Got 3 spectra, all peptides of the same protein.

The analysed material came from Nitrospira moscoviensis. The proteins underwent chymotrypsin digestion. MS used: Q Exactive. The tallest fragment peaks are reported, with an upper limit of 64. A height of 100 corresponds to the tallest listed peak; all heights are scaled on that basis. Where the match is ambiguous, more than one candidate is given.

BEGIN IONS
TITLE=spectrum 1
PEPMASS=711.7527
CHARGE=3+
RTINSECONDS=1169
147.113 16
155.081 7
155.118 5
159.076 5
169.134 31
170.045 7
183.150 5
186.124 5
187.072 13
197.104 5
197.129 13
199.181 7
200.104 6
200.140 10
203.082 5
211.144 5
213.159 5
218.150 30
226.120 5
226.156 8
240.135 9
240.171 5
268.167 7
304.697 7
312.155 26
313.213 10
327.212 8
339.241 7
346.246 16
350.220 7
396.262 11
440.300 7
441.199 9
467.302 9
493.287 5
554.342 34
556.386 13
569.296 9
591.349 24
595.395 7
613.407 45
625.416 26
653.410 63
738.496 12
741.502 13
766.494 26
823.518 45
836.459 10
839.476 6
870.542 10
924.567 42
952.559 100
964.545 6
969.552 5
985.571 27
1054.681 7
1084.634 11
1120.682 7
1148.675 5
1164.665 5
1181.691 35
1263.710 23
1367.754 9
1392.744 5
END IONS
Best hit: GRLINVLGEPVDEKGPIKAK
How sure: very strong, 99%
Peak annotations:
m/z 952.559: b9
m/z 653.410: b6
m/z 823.518: b8
m/z 613.407: y6
m/z 924.567: a9
m/z 1181.691: y11
m/z 554.342: b5
m/z 169.134: internal PV-CO
m/z 218.150: y2
m/z 985.571: y9
m/z 766.494: b7
m/z 312.155: internal PVD
m/z 625.416: a6
m/z 591.349: y11^2
m/z 1263.710: b12
m/z 346.246: y3
m/z 147.113: y1
m/z 197.129: internal PV
m/z 741.502: y7
m/z 187.072: internal GE
m/z 556.386: y5
m/z 738.496: a7
m/z 1084.634: y10
m/z 396.262: internal KGPI
m/z 870.542: y8
m/z 200.140: y2-H2O
m/z 1367.754: y13
m/z 441.199: internal EPVD
m/z 569.296: internal PVDEK
m/z 327.212: b3
m/z 440.300: b4
m/z 155.081: internal GP
m/z 339.241: internal PIK
m/z 1120.682: a11
m/z 268.167: internal GPI
m/z 197.104: b2-NH3
m/z 213.159: internal VL
m/z 493.287: y9^2
m/z 183.150: internal PI-CO
m/z 1392.744: b13
m/z 186.124: internal KG
m/z 159.076: internal GE-CO
m/z 1164.665: y11-NH3
m/z 1148.675: b11
m/z 211.144: internal PI

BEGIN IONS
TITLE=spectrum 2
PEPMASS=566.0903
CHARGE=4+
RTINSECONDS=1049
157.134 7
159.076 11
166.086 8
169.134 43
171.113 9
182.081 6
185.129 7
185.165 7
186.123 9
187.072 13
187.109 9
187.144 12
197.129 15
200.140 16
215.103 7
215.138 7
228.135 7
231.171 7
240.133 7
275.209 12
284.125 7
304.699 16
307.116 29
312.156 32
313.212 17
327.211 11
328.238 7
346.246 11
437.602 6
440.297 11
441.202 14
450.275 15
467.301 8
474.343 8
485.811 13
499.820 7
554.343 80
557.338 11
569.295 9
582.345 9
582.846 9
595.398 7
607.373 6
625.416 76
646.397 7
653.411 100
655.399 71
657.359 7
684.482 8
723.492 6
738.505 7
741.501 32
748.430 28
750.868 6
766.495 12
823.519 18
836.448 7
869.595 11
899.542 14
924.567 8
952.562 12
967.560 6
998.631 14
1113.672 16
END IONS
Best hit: GRLINVLGEPVDEKGPIKAKK
How sure: very strong, 99%
Peak annotations:
m/z 653.411: b6
m/z 554.343: b5
m/z 625.416: a6
m/z 655.399: y12^2
m/z 169.134: internal PV-CO
m/z 741.501: y7
m/z 312.156: internal PVD
m/z 748.430: y14^2
m/z 823.519: b8
m/z 1113.672: y10
m/z 200.140: internal KA
m/z 197.129: internal PV
m/z 998.631: y9
m/z 441.202: internal EPVD
m/z 187.072: internal GE
m/z 766.495: b7
m/z 275.209: y2
m/z 952.562: b9
m/z 346.246: y3
m/z 869.595: y8
m/z 159.076: internal GE-CO
m/z 557.338: y10^2
m/z 440.297: b4
m/z 327.211: b3
m/z 569.295: internal PVDEK
m/z 187.109: internal VD-CO
m/z 171.113: internal LG
m/z 186.123: internal KG
m/z 684.482: y6
m/z 474.343: y4
m/z 924.567: a9
m/z 499.820: y9^2
m/z 328.238: y3-H2O
m/z 738.505: a7
m/z 215.103: internal VD
m/z 646.397: y12-H2O^2
m/z 228.135: internal IN
m/z 284.125: internal GEP

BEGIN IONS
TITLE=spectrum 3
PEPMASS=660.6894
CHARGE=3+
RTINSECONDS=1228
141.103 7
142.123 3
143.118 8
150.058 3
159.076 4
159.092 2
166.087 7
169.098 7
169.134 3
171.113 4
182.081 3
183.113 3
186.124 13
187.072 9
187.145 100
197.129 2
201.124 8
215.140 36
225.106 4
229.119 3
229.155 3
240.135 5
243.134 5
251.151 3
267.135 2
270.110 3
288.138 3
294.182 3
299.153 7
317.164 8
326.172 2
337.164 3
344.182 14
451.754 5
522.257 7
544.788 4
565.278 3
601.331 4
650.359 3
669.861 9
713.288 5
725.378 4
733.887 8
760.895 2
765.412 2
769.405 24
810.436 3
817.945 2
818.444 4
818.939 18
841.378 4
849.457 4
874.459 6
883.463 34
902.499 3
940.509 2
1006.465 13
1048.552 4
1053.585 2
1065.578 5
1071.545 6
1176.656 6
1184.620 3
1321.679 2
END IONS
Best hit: TLEVAQHLGENRVRGVAM
How sure: very strong, 99%
Peak annotations:
m/z 187.145: a2
m/z 215.140: b2
m/z 883.463: y16^2
m/z 769.405: y14^2
m/z 818.939: y15^2
m/z 344.182: b3
m/z 187.072: internal GE
m/z 669.861: y12^2
m/z 733.887: y13^2
m/z 201.124: internal EV-CO
m/z 143.118: internal VA-CO
m/z 1071.545: y10-NH3
m/z 874.459: y16-H2O^2
m/z 243.134: internal LE
m/z 451.754: y8^2
m/z 544.788: y10^2
m/z 601.331: y11^2
m/z 159.076: internal GE-CO
m/z 171.113: internal VA
m/z 725.378: y13-NH3^2
m/z 1184.620: y11-NH3
m/z 229.119: internal EV
m/z 251.151: internal HL
m/z 337.164: internal AQH
m/z 150.058: y1
m/z 902.499: y8
m/z 1321.679: y12-NH3
m/z 197.129: b2-H2O
m/z 760.895: y14-NH3^2
m/z 326.172: b3-H2O

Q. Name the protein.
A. ATP synthase subunit beta (atpD, A0A0K2G7Z8).

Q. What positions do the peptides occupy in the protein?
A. TLEVAQHLGENRVRGVAM (48-65), GRLINVLGEPVDEKGPIKAK (94-113), GRLINVLGEPVDEKGPIKAKK (94-114).

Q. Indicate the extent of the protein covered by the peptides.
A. 39 of its 480 residues (8%).